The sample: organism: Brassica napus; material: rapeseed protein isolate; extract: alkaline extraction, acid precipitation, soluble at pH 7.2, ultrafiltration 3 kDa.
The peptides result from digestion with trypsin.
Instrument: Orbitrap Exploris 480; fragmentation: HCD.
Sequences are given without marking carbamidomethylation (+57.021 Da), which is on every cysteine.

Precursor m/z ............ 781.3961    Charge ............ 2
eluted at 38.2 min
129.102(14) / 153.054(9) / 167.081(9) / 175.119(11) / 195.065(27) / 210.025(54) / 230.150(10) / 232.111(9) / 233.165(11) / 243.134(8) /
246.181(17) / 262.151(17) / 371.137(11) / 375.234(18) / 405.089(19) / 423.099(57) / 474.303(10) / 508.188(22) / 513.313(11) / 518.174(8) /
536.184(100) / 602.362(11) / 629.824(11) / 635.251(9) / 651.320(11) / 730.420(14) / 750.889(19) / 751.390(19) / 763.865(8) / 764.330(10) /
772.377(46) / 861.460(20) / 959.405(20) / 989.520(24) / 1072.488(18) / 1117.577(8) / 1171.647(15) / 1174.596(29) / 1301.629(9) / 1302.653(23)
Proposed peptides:
1. FITKLDEEGGPEAR | tentative
2. FLTKLDEEGGPEAR | tentative
Fragment annotation (first sequence):
m/z 175.119: y_1
m/z 233.165: a_2
m/z 651.320: y_12++
m/z 959.405: y_9
m/z 1072.488: y_10
m/z 1301.629: y_12